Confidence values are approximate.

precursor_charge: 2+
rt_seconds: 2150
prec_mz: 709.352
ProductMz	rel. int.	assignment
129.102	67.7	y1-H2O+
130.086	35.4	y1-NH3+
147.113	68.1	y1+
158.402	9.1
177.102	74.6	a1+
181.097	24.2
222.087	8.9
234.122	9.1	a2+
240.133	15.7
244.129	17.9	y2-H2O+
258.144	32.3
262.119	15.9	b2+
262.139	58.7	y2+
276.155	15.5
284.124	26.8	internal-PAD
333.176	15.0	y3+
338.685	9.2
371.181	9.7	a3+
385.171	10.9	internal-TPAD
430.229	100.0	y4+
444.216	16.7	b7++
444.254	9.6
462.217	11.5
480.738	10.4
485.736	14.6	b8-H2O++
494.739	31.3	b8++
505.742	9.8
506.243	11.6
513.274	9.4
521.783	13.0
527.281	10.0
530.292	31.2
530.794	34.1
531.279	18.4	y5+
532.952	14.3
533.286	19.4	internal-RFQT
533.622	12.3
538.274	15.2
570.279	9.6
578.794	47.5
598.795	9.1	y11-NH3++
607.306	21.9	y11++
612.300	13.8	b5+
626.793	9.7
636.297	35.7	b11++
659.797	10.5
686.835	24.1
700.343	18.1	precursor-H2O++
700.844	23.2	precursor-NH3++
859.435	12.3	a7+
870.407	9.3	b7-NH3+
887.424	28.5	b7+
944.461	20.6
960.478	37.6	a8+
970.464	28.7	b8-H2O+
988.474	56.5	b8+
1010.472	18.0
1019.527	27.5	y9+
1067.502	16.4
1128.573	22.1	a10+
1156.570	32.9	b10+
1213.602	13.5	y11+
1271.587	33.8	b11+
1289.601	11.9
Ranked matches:
  [Carbamidomethyl]-FGHGRFQTPADK, probability 0.85
Mods: carbamidomethylation on the N-terminus
Formula: C63H92N20O18
Matched intensity: 69%
Cleavages seen: 9 of 11
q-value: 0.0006
From protein: 60S ribosomal protein L3 (LOC113506956, A0A7E5WYP5)
Residues: 374-385
Protein's organism: Trichoplusia ni
Residues the ladder does not order: G4-R5, F6-Q7

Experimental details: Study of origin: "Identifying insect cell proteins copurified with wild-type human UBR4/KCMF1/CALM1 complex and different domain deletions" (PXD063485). organism=Trichoplusia ni. Experimental condition: strain: High Five cells; material: purified recombinant human UBR4/KCMF1/CALM1 complex with copurified insect proteins; extract: HisTrap affinity and size-exclusion purification. Protease for the digest: trypsin. The instrument in this experiment was Orbitrap Exploris 480; ions were fragmented by HCD.